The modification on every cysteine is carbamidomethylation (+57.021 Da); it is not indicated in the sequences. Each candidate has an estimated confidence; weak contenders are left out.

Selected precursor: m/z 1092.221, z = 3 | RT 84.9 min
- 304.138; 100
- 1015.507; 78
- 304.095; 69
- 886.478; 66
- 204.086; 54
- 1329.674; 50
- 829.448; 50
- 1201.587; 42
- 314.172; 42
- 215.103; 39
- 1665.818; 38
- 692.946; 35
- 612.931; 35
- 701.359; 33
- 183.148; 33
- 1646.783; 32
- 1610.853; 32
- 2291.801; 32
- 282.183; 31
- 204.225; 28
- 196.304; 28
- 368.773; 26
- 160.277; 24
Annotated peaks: y7 (829.448), y8 +G (886.478), y9 +E (1015.507), y12 +QSV (1329.674), y15 +PLA (1610.853), b2 +DV (215.103), b3 +V (314.172), b15-H2O (1646.783), int. PLA (282.183)
Best hit: DVVFNYLHATAFQGTPLAQSVEGPSENVRK - 60%; else something unlisted - 40%

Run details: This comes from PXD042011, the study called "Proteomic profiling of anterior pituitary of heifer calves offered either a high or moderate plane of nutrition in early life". Sampled organism(s): Bos taurus. Conditions of this sample: material: anterior pituitary; time: 21 weeks of age. The digestion used trypsin. How were the spectra acquired? On Q Exactive HF, using HCD.